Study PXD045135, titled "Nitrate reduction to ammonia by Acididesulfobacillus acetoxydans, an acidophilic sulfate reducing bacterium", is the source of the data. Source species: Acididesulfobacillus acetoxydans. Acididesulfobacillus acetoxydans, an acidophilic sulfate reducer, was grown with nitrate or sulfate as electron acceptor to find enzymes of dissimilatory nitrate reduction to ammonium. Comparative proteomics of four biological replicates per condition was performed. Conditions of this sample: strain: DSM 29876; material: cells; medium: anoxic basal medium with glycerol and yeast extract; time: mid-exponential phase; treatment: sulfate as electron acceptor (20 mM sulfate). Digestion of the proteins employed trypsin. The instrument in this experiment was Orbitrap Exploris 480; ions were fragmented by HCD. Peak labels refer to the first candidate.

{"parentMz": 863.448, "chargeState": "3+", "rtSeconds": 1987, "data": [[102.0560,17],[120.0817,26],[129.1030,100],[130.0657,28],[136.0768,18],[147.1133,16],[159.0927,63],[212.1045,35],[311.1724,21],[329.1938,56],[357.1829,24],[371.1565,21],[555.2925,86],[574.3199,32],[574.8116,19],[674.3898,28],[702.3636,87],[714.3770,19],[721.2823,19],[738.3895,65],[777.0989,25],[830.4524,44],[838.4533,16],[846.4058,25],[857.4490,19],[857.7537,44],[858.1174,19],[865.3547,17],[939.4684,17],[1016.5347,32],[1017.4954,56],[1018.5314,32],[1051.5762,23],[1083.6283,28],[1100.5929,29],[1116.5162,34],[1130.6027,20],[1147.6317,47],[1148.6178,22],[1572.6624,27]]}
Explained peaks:
- imm(E), 102.0560
- imm(F), 120.0817
- y1-H2O, 129.1030
- y1, 147.1133
- internal PNV, 311.1724
- b3, 357.1829
- internal PDGT, 371.1565
- y10++, 574.3199
- y6-CH4SO, 674.3898
- y13-NH3++, 702.3636
- b6, 714.3770
- y6, 738.3895
- prec-H2O+++, 857.4490
- prec-NH3+++, 857.7537
- y10-CH4SO, 1083.6283
- y10-NH3, 1130.6027
- y10, 1147.6317
Rank 1: QEVFPIATANPDGTPNVVPM(+15.99)TFVK, 60%